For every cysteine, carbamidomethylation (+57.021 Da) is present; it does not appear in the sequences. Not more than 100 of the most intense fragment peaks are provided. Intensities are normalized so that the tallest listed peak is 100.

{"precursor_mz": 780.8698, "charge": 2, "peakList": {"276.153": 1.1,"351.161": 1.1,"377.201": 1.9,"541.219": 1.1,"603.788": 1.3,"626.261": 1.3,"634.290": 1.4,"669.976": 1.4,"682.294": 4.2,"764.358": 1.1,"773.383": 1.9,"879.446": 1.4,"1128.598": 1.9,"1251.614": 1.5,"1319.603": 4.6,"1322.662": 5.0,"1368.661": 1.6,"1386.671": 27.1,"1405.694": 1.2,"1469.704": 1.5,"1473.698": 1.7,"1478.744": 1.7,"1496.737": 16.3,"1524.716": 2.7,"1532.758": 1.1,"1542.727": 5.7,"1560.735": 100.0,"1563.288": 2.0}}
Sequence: SSPCHIEM[Oxidation]ILTEK
Assignment confidence: likely, 80%
Competing matches: something unlisted - long shot, 20%
Measured neutral mass: 1559.725 Da
Labelled peaks:
mz,ion
276.153,y2+
377.201,y3+
634.290,b11-H2O++
682.294,b6+
879.446,y7+
1322.662,y11-CH4SO+
1368.661,y11-H2O+
1386.671,y11+
1473.698,y12+
1560.735,parent+

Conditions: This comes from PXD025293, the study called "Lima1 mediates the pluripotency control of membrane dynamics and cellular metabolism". Biological source: Mus musculus. Sample conditions: treatment: proximity-dependent biotinylation of Lima1 interactors; extract: anti-biotin antibody enrichment of biotinylated peptides. Digested with trypsin. For these measurements the instrument was timsTOF Pro. Peaks come from MaxQuant's processed lists, in which most multiply charged fragments are given as 1+.